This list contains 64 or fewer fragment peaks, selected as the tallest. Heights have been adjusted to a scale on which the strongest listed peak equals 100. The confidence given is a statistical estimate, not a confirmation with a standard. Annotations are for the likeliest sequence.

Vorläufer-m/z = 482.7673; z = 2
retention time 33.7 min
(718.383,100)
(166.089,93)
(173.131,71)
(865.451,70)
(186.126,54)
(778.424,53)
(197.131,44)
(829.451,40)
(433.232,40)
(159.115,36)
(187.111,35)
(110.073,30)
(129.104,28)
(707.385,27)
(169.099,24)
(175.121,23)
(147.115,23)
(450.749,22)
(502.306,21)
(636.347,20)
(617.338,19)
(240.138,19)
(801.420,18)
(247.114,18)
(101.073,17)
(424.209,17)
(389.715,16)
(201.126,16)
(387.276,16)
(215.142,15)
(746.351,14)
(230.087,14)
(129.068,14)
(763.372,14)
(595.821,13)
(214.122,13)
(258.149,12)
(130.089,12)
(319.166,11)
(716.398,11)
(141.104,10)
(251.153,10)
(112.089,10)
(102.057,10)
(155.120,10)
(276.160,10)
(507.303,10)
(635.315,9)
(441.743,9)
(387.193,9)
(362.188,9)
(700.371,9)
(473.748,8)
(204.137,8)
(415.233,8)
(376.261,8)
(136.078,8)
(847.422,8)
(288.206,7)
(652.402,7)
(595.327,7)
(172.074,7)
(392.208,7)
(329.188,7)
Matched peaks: y1 = 147.115, y3 = 376.261, y4 = 507.303, y5 = 636.347, y6 = 707.385, y7 = 778.424, y7^2+ = 389.715, y8 = 865.451, y8^2+ = 433.232, b2 = 187.111, b3 = 258.149, b4 = 329.188, y1-H2O = 129.104, y1-NH3 = 130.089, b2-H2O = 169.099, b3-H2O = 240.138, a2 = 159.115, Imm-E = 102.057
Proposed peptide: VSAAEMTKK - firm, 99%
Chemical formula: C40H73N11O14S
Error: +14.6 ppm
Cleavages seen: 7 of 8
Protein match: Class II fructose-bisphosphate aldolase (RAK27_14945, A0AAW9KCY8)
Species: Carnobacterium maltaromaticum
Neutral mass: 963.520 Da
Order not fixed by the main ion series: T7-K8

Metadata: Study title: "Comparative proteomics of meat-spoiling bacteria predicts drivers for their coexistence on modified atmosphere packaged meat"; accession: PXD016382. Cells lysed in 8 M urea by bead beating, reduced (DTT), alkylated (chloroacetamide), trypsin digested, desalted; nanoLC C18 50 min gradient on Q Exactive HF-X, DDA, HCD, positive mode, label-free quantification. Sample conditions: material: bacterial cells; medium: meat simulation medium; time: exponential growth phase. Cleaved with trypsin. MS2 spectra: HCD, acquired on Q Exactive HF-X.